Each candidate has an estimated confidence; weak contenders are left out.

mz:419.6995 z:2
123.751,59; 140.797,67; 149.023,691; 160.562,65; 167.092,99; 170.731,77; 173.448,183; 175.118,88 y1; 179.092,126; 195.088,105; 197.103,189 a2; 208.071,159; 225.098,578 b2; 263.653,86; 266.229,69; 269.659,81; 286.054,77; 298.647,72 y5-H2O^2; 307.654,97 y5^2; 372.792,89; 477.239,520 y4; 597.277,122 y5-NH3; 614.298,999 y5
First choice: SHHSNTR (fairly confident, 95%)
Mods: none
Theoretical neutral mass: 837.3842 Da
Precursor mass error: +0.3 ppm
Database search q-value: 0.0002
Protein match: Cytoskeleton-associated protein 2 (CKAP2, Q8WWK9)
Protein positions: 259-265
Protein's organism: Homo sapiens
Precursor neutral mass: 837.384 Da

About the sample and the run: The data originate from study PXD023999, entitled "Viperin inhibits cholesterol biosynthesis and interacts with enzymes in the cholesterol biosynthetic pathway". This sample is of Homo sapiens origin. HEK293T lysates immunoprecipitated with anti-FLAG M2 magnetic beads; on-bead reduction, chloroacetamide alkylation and trypsin digestion; C18 desalting; nano-LC on a 50 cm PepMap C18 column over 180 min; Orbitrap Fusion, data-dependent CID, Top speed. Proteins were cut into peptides with trypsin. These are HCD spectra acquired on Orbitrap Fusion.